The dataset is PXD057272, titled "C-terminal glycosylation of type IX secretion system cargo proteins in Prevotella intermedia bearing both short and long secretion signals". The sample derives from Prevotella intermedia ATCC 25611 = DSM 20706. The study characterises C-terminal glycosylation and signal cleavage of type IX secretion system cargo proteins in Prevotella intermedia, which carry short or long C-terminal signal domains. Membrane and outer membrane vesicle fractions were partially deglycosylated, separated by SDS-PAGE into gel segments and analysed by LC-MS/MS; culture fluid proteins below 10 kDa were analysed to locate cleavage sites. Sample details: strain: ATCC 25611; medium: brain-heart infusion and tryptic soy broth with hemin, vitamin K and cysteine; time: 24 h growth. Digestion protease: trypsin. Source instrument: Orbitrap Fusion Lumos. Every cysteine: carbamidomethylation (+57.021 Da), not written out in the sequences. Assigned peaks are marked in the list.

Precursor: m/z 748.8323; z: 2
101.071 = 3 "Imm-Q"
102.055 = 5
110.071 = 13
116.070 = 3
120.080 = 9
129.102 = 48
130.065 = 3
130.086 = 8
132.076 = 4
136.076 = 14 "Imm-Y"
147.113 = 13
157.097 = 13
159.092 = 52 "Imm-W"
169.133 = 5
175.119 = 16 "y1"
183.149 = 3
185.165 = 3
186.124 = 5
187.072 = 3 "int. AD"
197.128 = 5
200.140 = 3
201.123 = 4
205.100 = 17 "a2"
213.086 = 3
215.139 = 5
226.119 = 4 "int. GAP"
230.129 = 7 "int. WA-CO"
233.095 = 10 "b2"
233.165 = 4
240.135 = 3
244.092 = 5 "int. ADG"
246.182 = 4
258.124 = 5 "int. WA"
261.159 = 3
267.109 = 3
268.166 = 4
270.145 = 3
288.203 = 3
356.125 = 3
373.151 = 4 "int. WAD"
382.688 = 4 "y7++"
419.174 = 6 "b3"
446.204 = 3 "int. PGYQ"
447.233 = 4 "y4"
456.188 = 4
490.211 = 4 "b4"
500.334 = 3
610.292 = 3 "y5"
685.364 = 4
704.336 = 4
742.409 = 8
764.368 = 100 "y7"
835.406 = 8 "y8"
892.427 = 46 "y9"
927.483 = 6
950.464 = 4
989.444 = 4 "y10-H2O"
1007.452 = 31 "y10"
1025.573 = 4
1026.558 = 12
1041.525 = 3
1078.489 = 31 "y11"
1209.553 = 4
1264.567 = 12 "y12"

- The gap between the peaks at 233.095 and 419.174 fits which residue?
  Observed difference: 186.079. Matching residue: tryptophan (W). Residue mass: 186.079.

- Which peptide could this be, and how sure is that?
  TMWADGAPGYQSGR (confidence 99%)

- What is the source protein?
  SusC/RagA family protein (CTM46_02920, A0A2D3LIW4), residues 834 to 847 (shared; other genes: 3).